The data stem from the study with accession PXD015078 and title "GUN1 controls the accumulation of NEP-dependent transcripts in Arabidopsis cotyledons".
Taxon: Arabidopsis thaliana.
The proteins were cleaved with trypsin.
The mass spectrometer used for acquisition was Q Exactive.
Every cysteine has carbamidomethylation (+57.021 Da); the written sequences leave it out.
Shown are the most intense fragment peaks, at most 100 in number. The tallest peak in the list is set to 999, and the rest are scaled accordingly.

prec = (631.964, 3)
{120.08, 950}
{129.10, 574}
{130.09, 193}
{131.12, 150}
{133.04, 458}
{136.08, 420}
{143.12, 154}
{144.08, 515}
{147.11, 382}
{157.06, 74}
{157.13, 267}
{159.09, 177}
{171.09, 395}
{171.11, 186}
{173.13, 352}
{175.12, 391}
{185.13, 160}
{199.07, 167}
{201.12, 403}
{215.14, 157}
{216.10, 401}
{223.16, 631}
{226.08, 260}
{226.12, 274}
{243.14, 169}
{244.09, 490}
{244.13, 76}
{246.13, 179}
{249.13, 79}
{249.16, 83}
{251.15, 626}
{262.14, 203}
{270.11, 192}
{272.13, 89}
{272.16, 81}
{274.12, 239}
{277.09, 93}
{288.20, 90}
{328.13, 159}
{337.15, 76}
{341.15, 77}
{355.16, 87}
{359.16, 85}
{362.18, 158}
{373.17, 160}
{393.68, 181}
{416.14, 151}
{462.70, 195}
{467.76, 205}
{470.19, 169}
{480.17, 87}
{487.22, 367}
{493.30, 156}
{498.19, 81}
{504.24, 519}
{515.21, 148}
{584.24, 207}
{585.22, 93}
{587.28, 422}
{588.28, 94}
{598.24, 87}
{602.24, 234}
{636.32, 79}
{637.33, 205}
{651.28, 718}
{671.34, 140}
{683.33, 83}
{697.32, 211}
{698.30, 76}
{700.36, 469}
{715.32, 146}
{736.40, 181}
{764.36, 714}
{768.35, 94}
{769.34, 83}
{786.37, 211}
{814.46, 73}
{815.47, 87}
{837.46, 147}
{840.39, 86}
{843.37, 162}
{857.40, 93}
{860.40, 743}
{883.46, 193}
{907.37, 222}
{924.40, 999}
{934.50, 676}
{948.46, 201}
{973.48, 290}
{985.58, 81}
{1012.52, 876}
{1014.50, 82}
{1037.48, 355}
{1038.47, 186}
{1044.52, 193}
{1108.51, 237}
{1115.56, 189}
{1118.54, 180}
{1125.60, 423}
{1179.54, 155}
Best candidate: NEDGVSIAALCLM[+15.9949]NQDK
Confidence: 99%
Mods: oxidation on M13 | Order not fixed by the main ion series: N1-E2, D3-G4, N14-Q15
Peak assignments: y1-H2O+ (129.10), y1-NH3+ (130.09), immonium C(cam) (133.04), y1+ (147.11), a2+ (216.10), b2-H2O+ (226.08), b2+ (244.09), y2-H2O+ (244.13), y2+ (262.14), internal DGV (272.13), internal SIA (272.16), y3-NH3+ (373.17), b4+ (416.14), y7++ (462.70), y4-NH3+ (487.22), b5-NH3+ (498.19), y4+ (504.24), b5+ (515.21), b6-H2O+ (584.24), b6-NH3+ (585.22), y5-CH4SO+ (587.28), b6+ (602.24), y5+ (651.28), b7-H2O+ (697.32), b7-NH3+ (698.30), y6-CH4SO+ (700.36), y6+ (764.36), b8-H2O+ (768.35), b8-NH3+ (769.34), b8+ (786.37), b9+ (857.40), y7-CH4SO+ (860.40), y7-NH3+ (907.37), y7+ (924.40), y8-CH4SO+ (973.48), y8+ (1037.48), y9-CH4SO+ (1044.52), y9+ (1108.51), y10-CH4SO+ (1115.56), y10+ (1179.54)